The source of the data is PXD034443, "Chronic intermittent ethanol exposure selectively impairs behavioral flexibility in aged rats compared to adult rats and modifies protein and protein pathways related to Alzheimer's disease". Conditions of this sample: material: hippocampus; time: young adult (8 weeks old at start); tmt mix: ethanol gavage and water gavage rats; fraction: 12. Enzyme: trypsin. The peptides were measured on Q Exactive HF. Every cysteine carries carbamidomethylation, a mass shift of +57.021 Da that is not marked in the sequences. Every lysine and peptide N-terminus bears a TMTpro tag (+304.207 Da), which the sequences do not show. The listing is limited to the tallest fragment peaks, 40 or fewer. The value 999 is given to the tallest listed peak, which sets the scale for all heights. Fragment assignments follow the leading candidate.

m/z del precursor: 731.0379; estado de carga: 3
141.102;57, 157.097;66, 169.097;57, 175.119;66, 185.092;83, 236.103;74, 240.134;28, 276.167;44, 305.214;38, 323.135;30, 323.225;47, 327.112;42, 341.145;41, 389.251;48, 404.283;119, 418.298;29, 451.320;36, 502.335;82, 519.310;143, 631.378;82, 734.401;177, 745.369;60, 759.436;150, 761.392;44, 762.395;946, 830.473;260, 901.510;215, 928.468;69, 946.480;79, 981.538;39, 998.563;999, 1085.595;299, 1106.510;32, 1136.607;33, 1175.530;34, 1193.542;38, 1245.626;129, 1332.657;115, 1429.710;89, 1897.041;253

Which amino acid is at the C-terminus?
Residue: arginine (R).

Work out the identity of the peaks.
175.119 -> y1, 276.167 -> y2, 389.251 -> y3, 502.335 -> y4, 631.378 -> y5, 759.436 -> y6, 830.473 -> y7, 901.510 -> y8, 998.563 -> y9, 1085.595 -> y10, 1245.626 -> y11, 1332.657 -> y12, 1429.710 -> y13, 404.283 -> b1, 519.310 -> b2, 762.395 -> b4, 946.480 -> b6, 1106.510 -> b7, 1193.542 -> b8, 981.538 -> y9-17, 745.369 -> b4-17, 928.468 -> b6-18, 1175.530 -> b8-18, 734.401 -> a4, 141.102 -> internal PA-28, 157.097 -> internal PS-28, 169.097 -> internal PA, 185.092 -> internal PS, 240.134 -> internal PAA, 323.135 -> internal NEP-18, 341.145 -> internal NEP, 305.214 -> tag ion

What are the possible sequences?
#1 VDNEPSCSPAAQELLTR - 0.99